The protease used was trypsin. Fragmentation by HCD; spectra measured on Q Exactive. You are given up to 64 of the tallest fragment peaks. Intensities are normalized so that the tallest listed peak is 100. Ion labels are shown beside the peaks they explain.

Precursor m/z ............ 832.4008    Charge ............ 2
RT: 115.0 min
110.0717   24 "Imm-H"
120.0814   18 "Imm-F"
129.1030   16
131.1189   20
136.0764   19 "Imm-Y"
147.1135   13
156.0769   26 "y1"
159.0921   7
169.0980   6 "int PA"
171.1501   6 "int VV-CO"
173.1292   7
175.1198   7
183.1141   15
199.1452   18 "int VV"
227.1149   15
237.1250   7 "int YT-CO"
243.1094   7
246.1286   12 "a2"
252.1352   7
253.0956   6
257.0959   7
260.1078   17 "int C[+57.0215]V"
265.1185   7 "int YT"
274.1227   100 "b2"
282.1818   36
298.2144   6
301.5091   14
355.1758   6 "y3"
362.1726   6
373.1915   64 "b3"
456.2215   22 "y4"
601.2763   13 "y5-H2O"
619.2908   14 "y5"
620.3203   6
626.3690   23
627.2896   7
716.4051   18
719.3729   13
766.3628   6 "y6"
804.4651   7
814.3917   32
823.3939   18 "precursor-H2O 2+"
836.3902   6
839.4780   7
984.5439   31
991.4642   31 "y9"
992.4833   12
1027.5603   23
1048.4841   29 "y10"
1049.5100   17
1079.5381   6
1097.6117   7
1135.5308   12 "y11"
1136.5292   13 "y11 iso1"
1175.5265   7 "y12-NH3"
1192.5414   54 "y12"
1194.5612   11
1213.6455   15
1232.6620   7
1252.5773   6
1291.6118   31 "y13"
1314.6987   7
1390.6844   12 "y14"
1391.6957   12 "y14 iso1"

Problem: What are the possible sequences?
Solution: IC[+57.0215]VVGSGPAGFYTAQH
Conf.: 0.98
Other contenders: none

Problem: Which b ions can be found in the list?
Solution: b2 and b3.

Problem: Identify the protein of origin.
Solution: NADPH:adrenodoxin oxidoreductase, mitochondrial (FDXR, P22570, Homo sapiens), residues 41 to 56; it is shared, with other genes numbering 15.